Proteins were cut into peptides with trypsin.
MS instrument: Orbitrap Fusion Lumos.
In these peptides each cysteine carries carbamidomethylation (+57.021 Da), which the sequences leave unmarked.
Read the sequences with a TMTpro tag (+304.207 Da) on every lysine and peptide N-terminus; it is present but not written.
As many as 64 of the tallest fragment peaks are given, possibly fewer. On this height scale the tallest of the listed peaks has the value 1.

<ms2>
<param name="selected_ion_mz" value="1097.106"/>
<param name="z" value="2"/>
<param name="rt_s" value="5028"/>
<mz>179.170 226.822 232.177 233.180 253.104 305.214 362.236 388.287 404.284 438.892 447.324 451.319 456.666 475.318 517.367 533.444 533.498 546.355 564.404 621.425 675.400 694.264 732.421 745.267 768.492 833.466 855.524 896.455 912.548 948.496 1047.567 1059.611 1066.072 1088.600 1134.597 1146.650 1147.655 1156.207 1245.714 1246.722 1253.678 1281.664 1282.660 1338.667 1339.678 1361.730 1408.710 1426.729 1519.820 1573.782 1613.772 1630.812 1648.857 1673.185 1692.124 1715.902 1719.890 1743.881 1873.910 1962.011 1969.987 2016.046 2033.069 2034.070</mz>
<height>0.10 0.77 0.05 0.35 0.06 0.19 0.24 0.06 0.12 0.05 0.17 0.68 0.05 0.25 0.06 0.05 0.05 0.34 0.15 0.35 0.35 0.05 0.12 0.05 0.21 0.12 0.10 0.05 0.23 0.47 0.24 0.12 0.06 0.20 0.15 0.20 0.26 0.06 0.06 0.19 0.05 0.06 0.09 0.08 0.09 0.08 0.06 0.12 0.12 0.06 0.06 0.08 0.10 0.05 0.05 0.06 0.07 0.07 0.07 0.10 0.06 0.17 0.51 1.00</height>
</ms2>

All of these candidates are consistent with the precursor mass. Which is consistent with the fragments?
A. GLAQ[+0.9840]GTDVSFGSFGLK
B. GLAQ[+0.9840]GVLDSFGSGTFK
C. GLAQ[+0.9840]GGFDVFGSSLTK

A
Number of matched b and y ions: 19 for A, 10 for B and 6 for C.

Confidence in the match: very strong, 99%
Assignments:
| m/z | ion |
|---|---|
| 305.214 | intact tag |
| 362.236 | b(1) |
| 447.324 | a(2) |
| 451.319 | y(1) |
| 475.318 | b(2) |
| 546.355 | b(3) |
| 564.404 | y(2) |
| 621.425 | y(3) |
| 675.400 | b(4) |
| 732.421 | b(5) |
| 768.492 | y(4) |
| 833.466 | b(6) |
| 855.524 | y(5) |
| 912.548 | y(6) |
| 948.496 | b(7) |
| 1047.567 | b(8) |
| 1059.611 | y(7) |
| 1088.600 | precursor-NH3 2+ |
| 1134.597 | b(9) |
| 1146.650 | y(8) |
| 1147.655 | y(8) isotope |
| 1245.714 | y(9) |
| 1281.664 | b(10) |
| 1282.660 | b(10) isotope |